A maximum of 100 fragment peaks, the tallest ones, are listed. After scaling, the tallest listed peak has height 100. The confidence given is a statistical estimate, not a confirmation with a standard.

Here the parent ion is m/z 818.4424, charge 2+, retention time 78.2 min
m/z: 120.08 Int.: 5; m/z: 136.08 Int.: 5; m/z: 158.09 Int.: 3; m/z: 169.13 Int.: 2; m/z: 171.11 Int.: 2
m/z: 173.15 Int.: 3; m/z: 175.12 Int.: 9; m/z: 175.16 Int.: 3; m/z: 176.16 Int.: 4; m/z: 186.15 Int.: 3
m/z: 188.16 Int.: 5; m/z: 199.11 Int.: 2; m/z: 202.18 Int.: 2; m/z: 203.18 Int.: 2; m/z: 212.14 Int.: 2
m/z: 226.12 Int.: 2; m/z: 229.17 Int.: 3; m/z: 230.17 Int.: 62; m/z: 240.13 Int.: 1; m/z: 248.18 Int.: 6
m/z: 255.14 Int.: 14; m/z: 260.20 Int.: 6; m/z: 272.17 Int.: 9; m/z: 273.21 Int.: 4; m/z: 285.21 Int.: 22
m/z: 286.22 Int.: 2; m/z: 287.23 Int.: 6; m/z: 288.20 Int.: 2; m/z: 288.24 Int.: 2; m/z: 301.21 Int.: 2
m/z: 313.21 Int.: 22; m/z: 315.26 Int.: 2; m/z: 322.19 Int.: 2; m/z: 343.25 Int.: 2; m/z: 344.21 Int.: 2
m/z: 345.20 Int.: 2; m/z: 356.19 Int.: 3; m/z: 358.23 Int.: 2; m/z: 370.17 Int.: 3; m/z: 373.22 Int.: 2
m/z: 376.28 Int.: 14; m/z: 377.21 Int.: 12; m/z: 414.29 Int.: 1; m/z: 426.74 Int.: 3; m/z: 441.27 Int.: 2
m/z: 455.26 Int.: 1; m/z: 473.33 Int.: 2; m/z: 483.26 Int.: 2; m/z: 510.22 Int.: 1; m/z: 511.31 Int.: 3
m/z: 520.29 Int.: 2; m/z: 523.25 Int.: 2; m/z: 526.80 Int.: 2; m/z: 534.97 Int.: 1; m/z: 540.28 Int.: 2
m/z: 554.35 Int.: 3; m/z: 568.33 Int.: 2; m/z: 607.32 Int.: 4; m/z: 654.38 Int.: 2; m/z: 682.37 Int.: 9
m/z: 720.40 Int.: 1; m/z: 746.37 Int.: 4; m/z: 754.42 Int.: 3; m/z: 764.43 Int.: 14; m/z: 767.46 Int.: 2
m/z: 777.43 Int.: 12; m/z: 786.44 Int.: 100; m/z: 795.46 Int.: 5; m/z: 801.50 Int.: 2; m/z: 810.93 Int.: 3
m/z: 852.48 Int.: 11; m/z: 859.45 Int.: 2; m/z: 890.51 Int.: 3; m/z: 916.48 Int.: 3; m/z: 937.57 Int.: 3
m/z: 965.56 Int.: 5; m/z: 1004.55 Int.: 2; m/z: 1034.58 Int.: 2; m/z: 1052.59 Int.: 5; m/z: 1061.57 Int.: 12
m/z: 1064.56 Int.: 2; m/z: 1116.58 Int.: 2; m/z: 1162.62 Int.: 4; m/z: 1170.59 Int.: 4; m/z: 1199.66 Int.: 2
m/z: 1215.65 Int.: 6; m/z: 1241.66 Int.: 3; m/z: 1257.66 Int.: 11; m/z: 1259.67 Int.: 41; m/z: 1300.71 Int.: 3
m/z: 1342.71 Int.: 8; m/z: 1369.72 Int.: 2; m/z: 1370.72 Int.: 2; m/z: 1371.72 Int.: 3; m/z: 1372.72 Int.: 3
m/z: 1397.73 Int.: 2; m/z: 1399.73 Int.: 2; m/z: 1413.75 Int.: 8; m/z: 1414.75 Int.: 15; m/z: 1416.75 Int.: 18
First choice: (+229.16)-M(+15.99)PTGNIGISFTPR [almost certain]
Molecular formula: C69[13C]4H119N18[15N]O21S | Mass error: +3.0 ppm | Bond coverage: 12 of 12 | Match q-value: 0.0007 | Residues the ladder does not order: none
Interpreted peaks:
  786.44 precursor-CH4SO²⁺
  230.17 tag ion
  1259.67 y12
  255.14 y2-NH3
  377.21 b1
  1061.57 y10
  777.43 y7
  852.48 b7-CH4SO
  272.17 y2
  682.37 b5-CH4SO
  175.12 y1
  965.56 b8-CH4SO
  1052.59 b9-CH4SO
  120.08 immonium F
  795.46 b6-CH4SO
  607.32 y5
  1162.62 y11
  746.37 b5
  1241.66 y12-H2O
  890.51 y8
  356.19 y3-NH3
  916.48 b7
  370.17 int(PTGN)
  1300.71 b11-CH4SO
  511.31 b3-CH4SO
  158.09 y1-NH3
  1004.55 y9
  568.33 b4-CH4SO
  859.45 b6
  520.29 y4
  1199.66 b10-CH4SO
  540.28 int(PTGNIG)
  483.26 int(PTGNI)
  373.22 y3
  720.40 y6

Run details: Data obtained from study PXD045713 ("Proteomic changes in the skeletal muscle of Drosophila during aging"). Sample origin: Drosophila melanogaster. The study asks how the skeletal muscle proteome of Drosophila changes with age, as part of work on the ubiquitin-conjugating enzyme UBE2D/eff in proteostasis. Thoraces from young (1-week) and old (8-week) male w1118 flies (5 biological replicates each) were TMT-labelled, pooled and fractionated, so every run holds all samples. Sample details: run type: fraction series; strain: w1118; material: thorax (skeletal muscle), male; mixed conditions: age 1 week and 8 weeks; fraction: 7. Protease used: trypsin. Setup: Orbitrap Fusion, HCD.